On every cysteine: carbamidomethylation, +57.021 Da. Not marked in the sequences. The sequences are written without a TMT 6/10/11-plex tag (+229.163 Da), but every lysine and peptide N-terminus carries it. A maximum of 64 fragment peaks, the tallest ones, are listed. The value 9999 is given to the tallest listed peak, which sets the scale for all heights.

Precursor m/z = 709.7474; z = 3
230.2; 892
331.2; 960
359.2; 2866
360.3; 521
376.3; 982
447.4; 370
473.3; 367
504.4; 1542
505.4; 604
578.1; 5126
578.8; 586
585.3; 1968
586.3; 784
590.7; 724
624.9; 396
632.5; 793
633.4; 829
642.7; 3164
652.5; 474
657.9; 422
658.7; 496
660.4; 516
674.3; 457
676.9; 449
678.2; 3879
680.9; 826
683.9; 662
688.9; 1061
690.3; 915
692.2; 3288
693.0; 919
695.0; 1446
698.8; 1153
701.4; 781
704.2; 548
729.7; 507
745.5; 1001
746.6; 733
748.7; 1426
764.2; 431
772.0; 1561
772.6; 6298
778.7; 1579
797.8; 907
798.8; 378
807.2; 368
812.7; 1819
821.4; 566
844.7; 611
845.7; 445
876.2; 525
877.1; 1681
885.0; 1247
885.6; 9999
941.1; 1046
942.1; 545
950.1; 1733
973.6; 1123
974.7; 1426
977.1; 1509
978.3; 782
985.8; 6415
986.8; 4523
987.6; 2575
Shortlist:
- EPEPKDEVLQQK, 99%
PTMs: only the fixed ones
Elemental formula: C86[13C]12H162N19[15N]3O29
Monoisotopic mass: 2126.2192 Da
Precursor error: +0.6 ppm
Protein's organism: Homo sapiens
Neutral mass: 2126.220 Da
What each peak is:
578.1 b6++
692.2 b8++
642.7 b7++
359.2 b1+
585.3 b3+
812.7 b10++
772.0 y9++
504.4 y2+
748.7 b9++
885.0 y11++
973.6 y6+
745.5 y4+
376.3 y1+
331.2 a1+
633.4 b7-H2O++
632.5 y3+
586.3 b3+ 13C
844.7 y5+
505.4 y2+ 13C
360.3 b1+ 13C

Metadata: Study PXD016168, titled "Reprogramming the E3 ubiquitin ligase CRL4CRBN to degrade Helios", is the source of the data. Species of origin: Homo sapiens. Conditions of this sample: run type: fraction series; strain: Jurkat; material: cells; health: T-cell acute lymphoblastic leukemia cell line; time: 4 hours; tmt channels: vehicle (DMSO) x3, ALV1 1 µM, ALV2 1 µM; fraction: 24. Proteins were subjected to digestion with trypsin. Setup: Orbitrap Fusion Lumos, CID. Fragments were measured at unit resolution, so match them within 0.5 m/z.